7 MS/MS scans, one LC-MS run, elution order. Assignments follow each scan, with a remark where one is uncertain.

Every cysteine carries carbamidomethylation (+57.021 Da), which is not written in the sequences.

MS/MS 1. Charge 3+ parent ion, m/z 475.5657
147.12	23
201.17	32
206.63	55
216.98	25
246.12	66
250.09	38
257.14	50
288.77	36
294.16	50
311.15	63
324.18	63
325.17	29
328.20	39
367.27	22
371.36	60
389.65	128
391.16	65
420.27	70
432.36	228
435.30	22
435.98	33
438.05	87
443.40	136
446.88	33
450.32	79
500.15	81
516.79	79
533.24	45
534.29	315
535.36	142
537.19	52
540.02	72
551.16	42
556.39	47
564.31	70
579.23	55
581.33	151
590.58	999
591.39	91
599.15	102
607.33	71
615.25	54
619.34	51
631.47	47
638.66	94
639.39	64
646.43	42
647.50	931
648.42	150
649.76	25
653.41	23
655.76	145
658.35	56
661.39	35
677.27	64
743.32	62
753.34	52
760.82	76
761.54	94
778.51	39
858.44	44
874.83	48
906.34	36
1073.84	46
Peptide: MNFKQELNGN(deam)TK
Conf.: 55%
Could also be: MNFKQELN(deam)GNTK - 40%
Observed mass: 1423.675 Da
Labelled peaks (top candidate):
  147.12 y1+ +K
  420.27 y4+ +GN(deam)T
  534.29 y5+ +N
  324.18 y6++ +L
  516.79 y9++ +KQE
  590.58 y10++ +F
  432.36 y11+++ +N
  246.12 b2+ +MN
  778.51 b6+
  389.65 b6++
  638.66 y11-H2O++ or y11-NH3++
  647.50 y11++ or y6+
  535.36 y5+ iso1

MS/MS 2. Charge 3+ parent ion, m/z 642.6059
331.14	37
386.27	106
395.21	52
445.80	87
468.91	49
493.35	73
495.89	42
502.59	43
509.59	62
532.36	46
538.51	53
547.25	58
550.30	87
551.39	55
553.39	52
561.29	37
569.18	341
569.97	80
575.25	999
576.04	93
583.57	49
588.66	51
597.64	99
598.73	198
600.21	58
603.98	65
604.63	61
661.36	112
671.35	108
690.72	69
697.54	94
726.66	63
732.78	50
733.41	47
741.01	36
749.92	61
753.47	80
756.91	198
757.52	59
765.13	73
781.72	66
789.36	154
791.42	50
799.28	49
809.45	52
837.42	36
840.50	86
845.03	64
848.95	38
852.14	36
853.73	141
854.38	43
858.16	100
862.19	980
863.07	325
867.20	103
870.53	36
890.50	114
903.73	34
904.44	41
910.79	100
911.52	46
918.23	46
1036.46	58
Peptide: unidentified
Observed mass: 1924.796 Da

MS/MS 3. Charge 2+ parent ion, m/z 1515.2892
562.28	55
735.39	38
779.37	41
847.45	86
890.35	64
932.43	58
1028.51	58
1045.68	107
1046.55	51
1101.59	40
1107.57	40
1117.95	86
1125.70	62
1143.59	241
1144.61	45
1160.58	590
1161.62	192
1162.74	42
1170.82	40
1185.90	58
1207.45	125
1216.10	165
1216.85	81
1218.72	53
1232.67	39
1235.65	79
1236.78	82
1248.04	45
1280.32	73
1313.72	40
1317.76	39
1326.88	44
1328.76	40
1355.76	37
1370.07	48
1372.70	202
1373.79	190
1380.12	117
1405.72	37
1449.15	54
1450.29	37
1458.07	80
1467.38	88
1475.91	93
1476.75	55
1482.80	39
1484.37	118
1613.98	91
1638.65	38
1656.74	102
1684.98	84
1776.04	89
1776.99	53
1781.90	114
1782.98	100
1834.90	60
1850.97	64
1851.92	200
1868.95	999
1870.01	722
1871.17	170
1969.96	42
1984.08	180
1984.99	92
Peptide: NGVAQEPVHLDSPAIKHQFLLTGDTQGR picked at isotope +1
Conf.: 98%
Theoretical neutral mass: 3027.5526 Da | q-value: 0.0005 | Observed mass: 3028.564 Da (M+1 peak)
Labelled peaks:
  847.45 y8+
  1107.57 y10+ +FL
  1235.65 y11+ +Q
  1372.70 y12+ +H
  1613.98 y14+ +IK
  1684.98 y15+ +A
  1781.90 y16+ +P
  1868.95 y17+ +S
  1984.08 y18+ +D
  1117.95 y20++ +HL
  1216.10 y22++ +PV
  1280.32 y23++ +E
  1380.12 y25++ +AQ
  1458.07 y27++ +GV
  932.43 b9+
  1045.68 b10+ +L
  1160.58 b11+ +D
  1656.74 b16+
  1218.72 y11-NH3+
  1355.76 y12-NH3+
  1482.80 y13-H2O+
  1850.97 y17-H2O+
  1851.92 y17-NH3+
  1028.51 b10-NH3+
  1143.59 b11-NH3+
  1776.04 b17-H2O+
  1046.55 b10+ iso1
  1144.61 b11-NH3+ iso1
  1161.62 b11+ iso1
  1373.79 y12+ iso1
  1782.98 y16+ iso1
  1870.01 y17+ iso1
  1984.99 y18+ iso1

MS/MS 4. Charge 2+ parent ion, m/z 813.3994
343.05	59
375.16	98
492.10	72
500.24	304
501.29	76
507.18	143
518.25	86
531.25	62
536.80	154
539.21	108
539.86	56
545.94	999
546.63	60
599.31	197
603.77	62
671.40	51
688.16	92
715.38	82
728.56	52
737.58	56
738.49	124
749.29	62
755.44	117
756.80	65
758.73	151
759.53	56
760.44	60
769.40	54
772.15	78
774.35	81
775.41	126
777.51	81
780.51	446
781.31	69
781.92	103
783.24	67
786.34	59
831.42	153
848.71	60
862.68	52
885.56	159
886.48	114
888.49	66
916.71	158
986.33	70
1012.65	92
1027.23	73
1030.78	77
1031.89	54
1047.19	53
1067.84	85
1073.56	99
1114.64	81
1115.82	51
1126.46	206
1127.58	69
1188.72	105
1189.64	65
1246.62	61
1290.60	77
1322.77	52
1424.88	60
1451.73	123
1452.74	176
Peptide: (fo)-QYTDSTFRVPVER
Conf.: 90%
Theoretical neutral mass: 1624.7845 Da | Observed mass: 1624.784 Da
Labelled peaks:
  500.24 y4+
  599.31 y5+ +V
  755.44 y6+ +R
  545.94 y9++ +STF
  1126.46 b9+
  738.49 y6-NH3+
  885.56 y7-NH3+
  1073.56 y9-NH3+
  536.80 y9-H2O++
  1452.74 y12-NH3+
  518.25 b4-H2O+
  1451.73 b12+ or y12-H2O+
  501.29 y4+ iso1
  886.48 y7-NH3+ iso1
  1127.58 b9+ iso1

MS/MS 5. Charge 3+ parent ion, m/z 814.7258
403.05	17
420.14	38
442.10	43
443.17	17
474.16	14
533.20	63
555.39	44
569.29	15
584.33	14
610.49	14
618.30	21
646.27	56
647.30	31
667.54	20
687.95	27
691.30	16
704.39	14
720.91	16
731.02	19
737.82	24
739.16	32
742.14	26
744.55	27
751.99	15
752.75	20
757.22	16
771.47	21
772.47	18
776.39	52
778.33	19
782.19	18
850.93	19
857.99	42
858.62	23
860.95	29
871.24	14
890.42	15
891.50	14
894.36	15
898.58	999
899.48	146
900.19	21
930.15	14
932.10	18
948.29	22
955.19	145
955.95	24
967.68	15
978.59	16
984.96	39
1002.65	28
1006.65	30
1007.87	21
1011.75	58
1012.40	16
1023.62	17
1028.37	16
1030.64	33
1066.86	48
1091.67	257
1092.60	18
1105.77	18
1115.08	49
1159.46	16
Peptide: CVCLLPPQCFKGGNQLYCVK picked at isotope +1
Conf.: 90%
Theoretical neutral mass: 2440.1524 Da | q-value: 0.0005 | Observed mass: 2441.156 Da (M+1 peak)
Labelled peaks:
  898.58 y15++
  955.19 y16++ +L
  1011.75 y17++ +L
  1091.67 y18++ +C
  420.14 b3+ +CVC
  533.20 b4+ +L
  646.27 b5+ +L
  647.30 b5+ iso1

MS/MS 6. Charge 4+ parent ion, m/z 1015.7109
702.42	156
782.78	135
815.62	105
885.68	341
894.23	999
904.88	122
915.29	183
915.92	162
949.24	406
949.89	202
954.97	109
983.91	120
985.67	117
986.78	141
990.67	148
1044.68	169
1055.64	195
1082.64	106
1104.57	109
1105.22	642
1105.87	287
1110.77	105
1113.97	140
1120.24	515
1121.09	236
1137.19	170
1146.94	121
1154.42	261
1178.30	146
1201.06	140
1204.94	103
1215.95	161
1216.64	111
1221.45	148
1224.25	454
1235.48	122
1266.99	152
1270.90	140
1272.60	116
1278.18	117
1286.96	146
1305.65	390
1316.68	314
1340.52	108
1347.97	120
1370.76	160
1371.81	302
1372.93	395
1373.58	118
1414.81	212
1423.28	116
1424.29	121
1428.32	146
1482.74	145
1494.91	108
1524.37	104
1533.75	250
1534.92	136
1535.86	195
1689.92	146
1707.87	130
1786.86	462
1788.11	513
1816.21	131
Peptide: VEIWHGGSWGTVCDDSWDLDDAQVVCQQLGCGPALK picked at isotope +1
Conf.: 85%
Could also be: other - 15%
Theoretical neutral mass: 4057.8033 Da | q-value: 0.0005 | Observed mass: 4058.814 Da (M+1 peak)
Labelled peaks:
  702.42 y7+
  815.62 y8+ +L
  1137.19 y20++
  1786.86 b16+
  894.23 b16++
  1044.68 b18++ +WD
  1215.95 b21++ +LDD
  1414.81 b25++
  1494.91 b26++ +C
  1707.87 b30++
  1788.11 b31++ +C
  1816.21 b32++ +G
  986.78 y18++ or b17++

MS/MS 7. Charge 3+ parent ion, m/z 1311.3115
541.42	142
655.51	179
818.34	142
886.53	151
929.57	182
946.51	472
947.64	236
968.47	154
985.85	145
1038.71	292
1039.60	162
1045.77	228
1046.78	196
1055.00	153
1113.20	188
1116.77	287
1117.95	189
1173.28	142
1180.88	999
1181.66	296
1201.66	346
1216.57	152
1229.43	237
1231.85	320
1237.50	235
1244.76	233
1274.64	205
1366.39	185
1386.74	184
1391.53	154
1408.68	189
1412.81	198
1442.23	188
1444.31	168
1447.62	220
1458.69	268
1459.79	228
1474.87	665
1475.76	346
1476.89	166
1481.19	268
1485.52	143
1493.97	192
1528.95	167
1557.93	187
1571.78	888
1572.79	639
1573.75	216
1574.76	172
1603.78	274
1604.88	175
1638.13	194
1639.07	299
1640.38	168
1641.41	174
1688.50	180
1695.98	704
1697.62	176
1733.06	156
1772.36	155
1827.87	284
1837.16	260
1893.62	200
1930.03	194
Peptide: GGASEHITTLAYQELPTADLMQ(deam)EWGDAVQYNPAIIK
Conf.: 75%
Could also be: GGASEHITTLAYQ(deam)ELPTADLMQEWGDAVQYNPAIIK - 10%; GGASEHITTLAYQELPTADLMQEWGDAVQYNPAIIK picked at isotope +1 - 5%; other - 10%
Observed mass: 3930.913 Da
Labelled peaks (top candidate):
  541.42 y5+
  655.51 y6+ +N
  818.34 y7+ +Y
  946.51 y8+ +Q
  1045.77 y9+ +V
  1116.77 y10+ +A
  1231.85 y11+ +D
  1474.87 y13+ +WG
  1603.78 y14+ +E
  1733.06 y15+ +Q(deam)
  1180.88 y21++
  1366.39 y24++ +QEL
  1447.62 y25++ +Y
  1697.62 y30++
  1038.71 b11+
  1201.66 b12+ +Y
  1458.69 b14+ +QE
  1571.78 b15+ +L
  1408.68 b26++
  1444.31 b27++ +A
  1493.97 b28++ +V
  1557.93 b29++ +Q
  1695.98 b31++ +YN
  1837.16 b34++ +PAI
  1893.62 b35++ +I
  929.57 y8-NH3+
  947.64 y8+ iso1
  1039.60 b11+ iso1
  1117.95 y10+ iso1
  1459.79 b14+ iso1
  1475.76 y13+ iso1
  1572.79 b15+ iso1
  1604.88 y14+ iso1

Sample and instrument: The sample was taken from Homo sapiens. Plasma immunodepleted of 14 abundant proteins (MARS-14), acetone precipitated, S-Trap trypsin digestion; nanoLC (125 min gradient, C18) on Orbitrap Elite, label-free quantification with MaxQuant. The sample: material: blood plasma, immunodepleted of 14 abundant proteins. Protease for the digest: trypsin. Mass spectrometer LTQ Orbitrap Elite, fragmentation CID. Expect fragment mass errors of up to 0.5 m/z.